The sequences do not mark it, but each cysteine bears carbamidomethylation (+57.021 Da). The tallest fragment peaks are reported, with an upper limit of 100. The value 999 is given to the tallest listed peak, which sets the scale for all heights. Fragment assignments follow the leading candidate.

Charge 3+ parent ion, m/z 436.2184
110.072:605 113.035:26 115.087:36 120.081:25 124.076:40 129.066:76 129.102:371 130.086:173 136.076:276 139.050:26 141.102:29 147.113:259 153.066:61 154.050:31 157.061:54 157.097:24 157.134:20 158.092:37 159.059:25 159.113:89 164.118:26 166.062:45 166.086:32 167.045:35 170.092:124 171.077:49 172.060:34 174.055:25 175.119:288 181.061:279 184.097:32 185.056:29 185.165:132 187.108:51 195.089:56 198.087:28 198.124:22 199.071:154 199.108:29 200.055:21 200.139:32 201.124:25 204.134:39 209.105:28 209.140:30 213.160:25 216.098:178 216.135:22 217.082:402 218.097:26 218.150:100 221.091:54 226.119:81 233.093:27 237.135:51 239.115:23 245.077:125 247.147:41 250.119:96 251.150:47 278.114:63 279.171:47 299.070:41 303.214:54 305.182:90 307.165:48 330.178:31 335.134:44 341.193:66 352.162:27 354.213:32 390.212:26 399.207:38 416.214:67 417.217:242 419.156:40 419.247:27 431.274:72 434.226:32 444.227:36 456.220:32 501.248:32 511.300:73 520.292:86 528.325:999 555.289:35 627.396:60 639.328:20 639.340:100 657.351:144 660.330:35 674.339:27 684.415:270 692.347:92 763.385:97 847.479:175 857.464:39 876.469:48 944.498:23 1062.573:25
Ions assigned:
mz,ion
136.076,immonium Y
158.092,y1-NH3
175.119,y1
217.082,a2
245.077,b2
303.214,y2
335.134,NYG internal
354.213,PQK internal
431.274,y3
511.300,y4-NH3
528.325,y4
627.396,y5
684.415,y6
847.479,y7
944.498,y8-NH3
1062.573,y9
Peptide call: DETNYGVPQKR, probability 0.99
Formula: C55H87N17O20 | Calculated monoisotopic mass: 1305.6313 Da | Precursor error: +1.6 ppm | Share of listed intensity explained: 34% | Cleavages seen: 8 of 10 | Organism: Spodoptera frugiperda | Residues whose order the peaks leave open: D1-E2, T3-N4

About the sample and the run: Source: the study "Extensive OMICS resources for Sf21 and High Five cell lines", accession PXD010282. The study's record names Spodoptera frugiperda and Trichoplusia ni. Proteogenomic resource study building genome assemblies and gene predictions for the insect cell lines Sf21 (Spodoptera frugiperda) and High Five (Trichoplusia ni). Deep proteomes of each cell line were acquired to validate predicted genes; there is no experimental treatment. The sample: strain: Sf21; material: cells; extract: tryptic peptides, high pH reversed-phase prefractionated; method: MaxQuant Andromeda peak list, HCD FTMS. The peptides result from digestion with trypsin. Fragments with a clear isotope pattern were recalculated as singly charged ions.